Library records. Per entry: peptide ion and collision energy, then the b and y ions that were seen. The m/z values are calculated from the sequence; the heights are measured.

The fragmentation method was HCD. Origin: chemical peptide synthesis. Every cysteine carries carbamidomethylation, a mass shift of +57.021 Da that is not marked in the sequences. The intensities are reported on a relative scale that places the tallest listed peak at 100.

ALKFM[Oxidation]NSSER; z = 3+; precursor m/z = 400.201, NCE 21
#1 (175.119) 2 y1
#2 (185.128) 10 b2
#3 (239.616) 1 y4(2+)
#4 (304.162) 5 y2
#5 (361.189) 2 b6(2+)
#6 (391.194) 19 y3
#7 (404.705) 3 b7(2+)
#8 (443.690) 4 y7(2+)
#9 (478.226) 9 y4
#10 (507.737) 100 y8(2+)
#11 (564.279) 41 y9(2+)
#12 (592.269) 7 y5
#13 (607.327) 2 b5
#14 (721.370) 1 b6
#15 (739.304) 1 y6
#16 (886.372) 4 y7

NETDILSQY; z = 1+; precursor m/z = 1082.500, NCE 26
#1 (244.093) 18 b2
#2 (310.140) 11 y2
#3 (345.140) 8 b3
#4 (397.172) 11 y3
#5 (460.167) 82 b4
#6 (510.256) 18 y4
#7 (573.251) 100 b5
#8 (623.340) 8 y5
#9 (686.336) 61 b6
#10 (773.368) 29 b7
#11 (839.415) 4 y7
#12 (901.426) 24 b8

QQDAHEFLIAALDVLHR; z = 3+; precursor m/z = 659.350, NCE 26
#1 (175.119) 18 y1
#2 (257.124) 8 b2
#3 (262.669) 8 y4(2+)
#4 (312.178) 22 y2
#5 (320.182) 8 y5(2+)
#6 (376.724) 22 y6(2+)
#7 (412.243) 22 y7(2+)
#8 (425.262) 27 y3
#9 (428.683) 20 b7(2+)
#10 (447.761) 29 y8(2+)
#11 (485.225) 47 b8(2+)
#12 (504.303) 16 y9(2+)
#13 (524.330) 31 y4
#14 (541.767) 24 b9(2+)
#15 (560.846) 2 y10(2+)
#16 (577.285) 39 b10(2+)
#17 (612.804) 14 b11(2+)
#18 (634.380) 4 y11(2+)
#19 (639.357) 100 y5
#20 (698.901) 4 y12(2+)
#21 (726.859) 12 b13(2+)
#22 (752.441) 71 y6
#23 (767.430) 10 y13(2+)
#24 (776.394) 4 b14(2+)
#25 (802.949) 6 y14(2+)
#26 (823.478) 76 y7
#27 (856.358) 10 b7
#28 (860.462) 22 y15(2+)
#29 (894.516) 90 y8
#30 (901.465) 4 b16(2+)
#31 (924.492) 4 y16(2+)
#32 (969.442) 35 b8
#33 (1007.600) 27 y9
#34 (1082.526) 8 b9
#35 (1120.684) 6 y10
#36 (1224.601) 6 b11

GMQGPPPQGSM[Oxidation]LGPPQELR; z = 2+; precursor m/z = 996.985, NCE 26
#1 (175.119) 9 y1
#2 (288.203) 6 y2
#3 (374.149) 6 b4
#4 (417.246) 6 y3
#5 (471.202) 6 b5
#6 (568.255) 6 b6
#7 (642.357) 6 y5
#8 (739.410) 38 y6
#9 (761.888) 9 y14(2+)
#10 (793.366) 9 b8
#11 (796.431) 28 y7
#12 (810.414) 100 y15(2+)
#13 (838.925) 53 y16(2+)
#14 (850.388) 3 b9
#15 (902.954) 19 y17(2+)
#16 (909.515) 6 y8
#17 (937.420) 3 b10
#18 (1056.551) 6 y9
#19 (1143.583) 6 y10
#20 (1197.539) 9 b12
#21 (1200.604) 12 y11
#22 (1254.561) 9 b13
#23 (1425.715) 9 y13
#24 (1522.768) 9 y14

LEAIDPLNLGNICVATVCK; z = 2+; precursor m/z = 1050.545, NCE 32
#1 (147.113) 5 y1
#2 (243.134) 100 b2
#3 (307.143) 52 y2
#4 (314.171) 100 b3
#5 (406.212) 19 y3
#6 (427.255) 6 b4
#7 (507.260) 29 y4
#8 (542.282) 14 b5
#9 (578.297) 40 y5
#10 (639.335) 5 b6
#11 (677.365) 14 y6
#12 (752.419) 5 b7
#13 (779.908) 16 y14(2+)
#14 (837.396) 38 y7
#15 (866.462) 7 b8
#16 (950.480) 13 y8
#17 (979.546) 4 b9
#18 (1036.567) 1 b10
#19 (1064.523) 10 y9
#20 (1121.544) 53 y10
#21 (1234.628) 24 y11
#22 (1263.694) 1 b12
#23 (1348.671) 22 y12
#24 (1461.755) 5 y13
#25 (1558.808) 35 y14
#26 (1673.835) 10 y15

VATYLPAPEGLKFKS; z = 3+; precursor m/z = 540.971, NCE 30
#1 (106.050) 2 y1
#2 (171.113) 29 b2
#3 (234.145) 4 y2
#4 (272.160) 12 b3
#5 (340.211) 3 y6(2+)
#6 (381.213) 3 y3
#7 (435.224) 3 b4
#8 (453.258) 74 y8(2+)
#9 (488.777) 9 y9(2+)
#10 (509.308) 5 y4
#11 (537.303) 100 y10(2+)
#12 (548.308) 4 b5
#13 (593.845) 34 y11(2+)
#14 (675.377) 3 y12(2+)
#15 (679.414) 8 y6
#16 (725.901) 5 y13(2+)
#17 (761.419) 3 y14(2+)
#18 (808.456) 4 y7
#19 (905.509) 33 y8
#20 (976.546) 6 y9
#21 (1073.599) 32 y10
#22 (1186.683) 2 y11

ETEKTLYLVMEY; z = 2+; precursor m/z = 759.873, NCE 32
#1 (182.081) 72 y1
#2 (311.124) 21 y2
#3 (442.164) 20 y3
#4 (488.235) 10 b4
#5 (489.761) 10 b8(2+)
#6 (589.283) 11 b5
#7 (702.367) 16 b6
#8 (865.430) 56 b7
#9 (978.514) 100 b8
#10 (1077.583) 67 b9
#11 (1208.623) 11 b10

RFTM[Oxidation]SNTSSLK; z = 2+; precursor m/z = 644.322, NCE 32
#1 (147.113) 100 y1
#2 (260.197) 53 y2
#3 (347.229) 33 y3
#4 (427.695) 47 b7(2+)
#5 (434.261) 20 y4
#6 (535.309) 7 y5
#7 (552.260) 7 b4
#8 (753.335) 13 b6
#9 (854.383) 13 b7
#10 (941.415) 20 b8
#11 (1028.447) 60 b9
#12 (1141.531) 33 b10